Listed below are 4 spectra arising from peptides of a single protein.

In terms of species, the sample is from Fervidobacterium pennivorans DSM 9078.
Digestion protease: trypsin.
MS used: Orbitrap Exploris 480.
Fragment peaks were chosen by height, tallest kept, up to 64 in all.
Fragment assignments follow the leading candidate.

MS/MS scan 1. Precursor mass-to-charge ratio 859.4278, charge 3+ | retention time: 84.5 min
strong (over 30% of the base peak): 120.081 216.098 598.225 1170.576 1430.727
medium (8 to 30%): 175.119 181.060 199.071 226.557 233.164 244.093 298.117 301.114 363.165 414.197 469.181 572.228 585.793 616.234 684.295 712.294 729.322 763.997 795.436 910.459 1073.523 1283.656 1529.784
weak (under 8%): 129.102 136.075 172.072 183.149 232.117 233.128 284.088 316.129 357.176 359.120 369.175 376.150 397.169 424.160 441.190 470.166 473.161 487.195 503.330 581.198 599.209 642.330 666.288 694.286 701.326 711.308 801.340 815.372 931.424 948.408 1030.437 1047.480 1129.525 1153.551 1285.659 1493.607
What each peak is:
- 1170.576: y9+
- 216.098: b2+
- 120.081: immonium F
- 1430.727: y11+
- 363.165: b3+
- 1283.656: y10+
- 585.793: y9++
- 1529.784: y12+
- 795.436: y6+
- 1073.523: y8+
- 244.093: int(EN)
- 910.459: y7+
- 175.119: y1+
- 199.071: b2-NH3+
- 359.120: int(NDE)
- 473.161: int(NDEN)
- 1047.480: b9+
- 948.408: b8+
- 503.330: y4+
- 376.150: int(PYD)
- 136.075: immonium Y
- 1030.437: b9-NH3+
- 1129.525: b10-NH3+
- 642.330: y10++
- 1153.551: y9-NH3+
Leading candidate: SQFINDENVVFLPYDYETVKR - very strong, 99%

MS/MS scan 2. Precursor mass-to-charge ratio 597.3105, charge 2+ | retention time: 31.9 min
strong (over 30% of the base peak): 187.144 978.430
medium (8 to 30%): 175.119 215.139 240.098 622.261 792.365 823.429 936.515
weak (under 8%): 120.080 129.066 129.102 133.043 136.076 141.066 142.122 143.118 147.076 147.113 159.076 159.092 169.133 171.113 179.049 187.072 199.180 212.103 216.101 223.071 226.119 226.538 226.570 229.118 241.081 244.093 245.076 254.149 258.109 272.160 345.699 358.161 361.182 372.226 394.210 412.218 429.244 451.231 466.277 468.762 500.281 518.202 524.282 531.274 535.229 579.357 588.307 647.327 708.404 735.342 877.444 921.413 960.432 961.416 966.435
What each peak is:
- 823.429: y6+
- 936.515: y7+
- 175.119: y1+
- 240.098: b2-H2O+
- 258.109: b2+
- 708.404: y5+
- 588.307: precursor-H2O++
- 579.357: y4+
- 466.277: y3+
- 136.076: immonium Y
- 524.282: y8-NH3++
- 412.218: y6++
- 345.699: y5-H2O++
- 468.762: y7++
- 358.161: int(IDE)
- 241.081: b2-NH3+
Leading candidate: EQIDEIYKR - very strong, 99%

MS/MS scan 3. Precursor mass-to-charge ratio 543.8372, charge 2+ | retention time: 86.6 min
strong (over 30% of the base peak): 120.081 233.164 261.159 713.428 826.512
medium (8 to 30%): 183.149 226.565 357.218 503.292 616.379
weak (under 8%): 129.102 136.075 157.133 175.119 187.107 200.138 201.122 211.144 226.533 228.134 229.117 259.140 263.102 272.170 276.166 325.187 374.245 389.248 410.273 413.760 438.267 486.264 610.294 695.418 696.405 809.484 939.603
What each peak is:
- 713.428: y6+
- 233.164: a2+
- 261.159: b2+
- 120.081: immonium F
- 826.512: y7+
- 357.218: y6++
- 503.292: y4+
- 616.379: y5+
- 183.149: int(LP-CO)
- 211.144: int(LP)
- 175.119: y1+
- 325.187: int(PLN)
- 413.760: y7++
- 696.405: y6-NH3+
- 939.603: y8+
- 438.267: int(LPLN)
- 389.248: y3+
- 809.484: y7-NH3+
- 486.264: y4-NH3+
- 276.166: y2+
- 695.418: y6-H2O+
- 228.134: int(LN)
- 259.140: y2-NH3+
- 200.138: int(LN-CO)
- 374.245: b3+
Leading candidate: FLLPLNITR - very strong, 99%

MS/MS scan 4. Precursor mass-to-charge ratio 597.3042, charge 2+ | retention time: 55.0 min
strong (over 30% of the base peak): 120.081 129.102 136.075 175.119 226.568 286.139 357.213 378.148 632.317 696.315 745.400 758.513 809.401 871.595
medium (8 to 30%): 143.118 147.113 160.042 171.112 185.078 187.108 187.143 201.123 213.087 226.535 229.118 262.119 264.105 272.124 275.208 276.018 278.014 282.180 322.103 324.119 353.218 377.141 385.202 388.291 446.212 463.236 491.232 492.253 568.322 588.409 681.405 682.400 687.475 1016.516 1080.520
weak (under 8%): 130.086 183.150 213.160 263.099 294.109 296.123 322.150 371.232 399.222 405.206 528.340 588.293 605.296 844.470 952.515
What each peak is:
- 286.139: b3+
- 632.317: y6-CH4SO+
- 745.400: y7-CH4SO+
- 696.315: y6+
- 809.401: y7+
- 357.213: a4+
- 175.119: y1+
- 171.112: b2+
- 272.124: int(GDV)
- 385.202: b4+
- 1016.516: y10-CH4SO+
- 492.253: y4+
- 1080.520: y10+
- 143.118: a2+
- 588.293: precursor-H2O++
- 844.470: y8-CH4SO+
- 322.150: y2+
- 405.206: y7++
Leading candidate: LGDVLGM[+15.9949]GLM[+15.9949]R - very strong, 99%

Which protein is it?
Ornithine/acetylornithine aminotransferase (Ferpe_0315, H9UAB3).

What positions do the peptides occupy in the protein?
SQFINDENVVFLPYDYETVKR (147-167), LGDVLGMGLMR (312-322), FLLPLNITR (355-363), EQIDEIYKR (364-372).

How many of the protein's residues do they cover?
Sequence coverage is 13% (50 of 379 residues).